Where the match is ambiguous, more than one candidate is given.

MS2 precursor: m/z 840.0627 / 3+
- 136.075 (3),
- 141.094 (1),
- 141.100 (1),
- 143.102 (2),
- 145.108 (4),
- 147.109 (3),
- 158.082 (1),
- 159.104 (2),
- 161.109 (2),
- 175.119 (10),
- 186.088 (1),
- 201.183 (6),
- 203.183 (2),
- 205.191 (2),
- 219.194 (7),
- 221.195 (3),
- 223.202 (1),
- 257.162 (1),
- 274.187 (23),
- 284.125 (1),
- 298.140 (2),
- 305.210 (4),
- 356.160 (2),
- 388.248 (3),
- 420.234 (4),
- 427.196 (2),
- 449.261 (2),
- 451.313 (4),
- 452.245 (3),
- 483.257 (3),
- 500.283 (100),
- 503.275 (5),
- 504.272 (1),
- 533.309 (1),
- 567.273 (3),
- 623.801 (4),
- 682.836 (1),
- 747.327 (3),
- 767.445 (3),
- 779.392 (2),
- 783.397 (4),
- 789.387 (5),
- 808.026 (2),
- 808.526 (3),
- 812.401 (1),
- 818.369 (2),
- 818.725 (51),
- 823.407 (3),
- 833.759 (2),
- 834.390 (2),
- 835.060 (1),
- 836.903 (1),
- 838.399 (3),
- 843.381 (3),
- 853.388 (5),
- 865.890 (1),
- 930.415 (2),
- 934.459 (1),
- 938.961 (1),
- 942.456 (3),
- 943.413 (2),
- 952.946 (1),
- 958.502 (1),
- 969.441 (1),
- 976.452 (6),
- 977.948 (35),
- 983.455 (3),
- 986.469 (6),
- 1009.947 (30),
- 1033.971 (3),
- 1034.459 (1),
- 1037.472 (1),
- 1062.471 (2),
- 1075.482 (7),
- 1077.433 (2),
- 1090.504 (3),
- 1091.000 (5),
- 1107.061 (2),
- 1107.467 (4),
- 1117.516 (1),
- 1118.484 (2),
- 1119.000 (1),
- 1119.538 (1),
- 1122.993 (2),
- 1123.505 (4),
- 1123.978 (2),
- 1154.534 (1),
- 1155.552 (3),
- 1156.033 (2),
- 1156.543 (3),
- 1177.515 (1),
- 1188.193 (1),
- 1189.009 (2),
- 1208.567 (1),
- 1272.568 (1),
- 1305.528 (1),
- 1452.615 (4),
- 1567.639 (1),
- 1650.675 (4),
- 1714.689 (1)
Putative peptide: (itraq8)-M(ox)DFEVSQDRFC(cam)PADPEVR (99%)
Modifications: an iTRAQ 8-plex tag on the N-terminus, oxidation on M1 and carbamidomethylation on C11; Monoisotopic mass: 2517.1571 Da; Precursor error: +3.6 ppm; Cleavages seen: 10 of 17; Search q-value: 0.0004; From protein: Uncharacterized protein (PHATR_44192, B5Y5M8); Residues: 275-292; Taxon: Phaeodactylum tricornutum
What each peak is: 175.119 (y1); 274.187 (y2); 500.283 (y4); 783.397 (y7); 1090.504 (y9); 623.801 (y10++); 838.399 (y14++); 976.452 (y16++); 1033.971 (y17++); 452.245 (b1); 567.273 (b2); 843.381 (b4); 942.456 (b5); 1272.568 (b8); 1009.947 (b14++); 1122.993 (b16++); 257.162 (y2-NH3); 483.257 (y4-NH3); 503.275 (b2-CH4SO); 779.392 (b4-CH4SO); 1208.567 (b8-CH4SO); 818.725 (precursor-CH4SO+++); 834.390 (precursor-NH3+++); 284.125 (int(PAD)); 305.210 (intact tag)

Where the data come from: The sample was taken from Phaeodactylum tricornutum. Recorded for this sample: material: cells. Peptides were generated by digestion with trypsin. Data were collected on LTQ Orbitrap Velos.